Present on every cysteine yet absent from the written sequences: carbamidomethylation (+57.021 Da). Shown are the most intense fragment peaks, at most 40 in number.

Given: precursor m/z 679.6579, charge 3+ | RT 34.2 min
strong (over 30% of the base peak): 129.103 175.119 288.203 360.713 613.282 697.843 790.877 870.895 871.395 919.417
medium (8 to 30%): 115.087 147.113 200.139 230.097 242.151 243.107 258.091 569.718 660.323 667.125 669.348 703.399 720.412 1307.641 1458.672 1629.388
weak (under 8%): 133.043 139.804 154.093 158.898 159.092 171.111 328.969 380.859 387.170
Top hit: KAPCGEGTNTWDRFELR
P(correct): 90%
Molecular formula: C87H133N27O28S
Theoretical neutral mass: 2035.9534 Da
Precursor error: -0.8 ppm
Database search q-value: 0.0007
Order not shown by the fragments: K1-A2, G5-E6, G7-D12, R13-E15
Fragment ions:
175.119 → y1
288.203 → y2
720.412 → y5
360.713 → y5 2+
697.843 → y11 2+
790.877 → y13 2+
870.895 → y14 2+
919.417 → y15 2+
613.282 → y15 3+
200.139 → b2
660.323 → y10-H2O 2+
230.097 → int. PC-CO
258.091 → int. PC
133.043 → Imm-C(cam)
159.092 → Imm-W
871.395 → y14 2+ 13C

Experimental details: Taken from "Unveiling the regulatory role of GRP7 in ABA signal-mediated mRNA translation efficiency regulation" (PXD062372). Species: Arabidopsis thaliana. The sample: material: seedlings, 3 days old; strain: Col-0; genotype: pACTIN2::FLAG-eL18y transgenic; extract: anti-FLAG immunoprecipitate; method: in-gel digest, nanoLC-MS/MS Q Exactive. The digest was prepared with trypsin. The peptide ions were fragmented by HCD.